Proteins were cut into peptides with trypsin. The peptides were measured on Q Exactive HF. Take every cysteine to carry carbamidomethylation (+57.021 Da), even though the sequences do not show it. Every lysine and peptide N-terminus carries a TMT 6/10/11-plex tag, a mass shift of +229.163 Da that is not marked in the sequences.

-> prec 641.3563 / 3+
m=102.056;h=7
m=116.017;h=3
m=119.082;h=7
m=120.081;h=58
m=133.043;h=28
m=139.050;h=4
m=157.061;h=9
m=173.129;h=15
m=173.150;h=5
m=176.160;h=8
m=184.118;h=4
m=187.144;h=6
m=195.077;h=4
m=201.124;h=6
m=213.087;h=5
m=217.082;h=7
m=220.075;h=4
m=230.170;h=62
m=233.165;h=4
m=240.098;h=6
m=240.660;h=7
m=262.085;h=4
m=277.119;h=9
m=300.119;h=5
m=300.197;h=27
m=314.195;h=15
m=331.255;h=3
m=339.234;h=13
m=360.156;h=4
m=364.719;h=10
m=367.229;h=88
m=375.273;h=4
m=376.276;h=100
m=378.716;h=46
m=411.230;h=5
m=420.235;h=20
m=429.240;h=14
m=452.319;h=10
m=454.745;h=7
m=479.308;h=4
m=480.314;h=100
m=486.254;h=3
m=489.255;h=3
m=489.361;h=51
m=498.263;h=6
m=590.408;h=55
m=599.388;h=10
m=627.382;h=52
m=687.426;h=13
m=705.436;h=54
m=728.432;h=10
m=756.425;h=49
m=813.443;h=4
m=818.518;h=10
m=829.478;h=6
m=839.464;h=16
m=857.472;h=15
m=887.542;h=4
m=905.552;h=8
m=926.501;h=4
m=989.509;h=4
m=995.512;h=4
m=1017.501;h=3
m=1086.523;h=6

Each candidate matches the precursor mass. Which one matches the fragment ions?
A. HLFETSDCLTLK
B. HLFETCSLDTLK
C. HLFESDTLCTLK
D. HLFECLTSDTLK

Chosen: B (HLFETCSLDTLK).

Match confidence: 99%
Interpreted peaks: y1+ (376.276); y2+ (489.361); y3+ (590.408); y4+ (705.436); y5+ (818.518); y6+ (905.552); b1+ (367.229); b1++ (184.118); b2+ (480.314); b2++ (240.660); b3+ (627.382); b3++ (314.195); b4+ (756.425); b4++ (378.716); b5+ (857.472); b5++ (429.240); b6+ (1017.501); y4-H2O+ (687.426); y6-H2O+ (887.542); b5-H2O+ (839.464); b5-H2O++ (420.235); b7-H2O+ (1086.523); a1+ (339.234); a2+ (452.319); a3+ (599.388); a4+ (728.432); a5+ (829.478); a6+ (989.509); int. SL-CO (173.129); int. SL (201.124); int. DT (217.082); int. TC (262.085); int. FE (277.119); imm E (102.056); imm F (120.081); imm C(cam) (133.043); intact tag (230.170)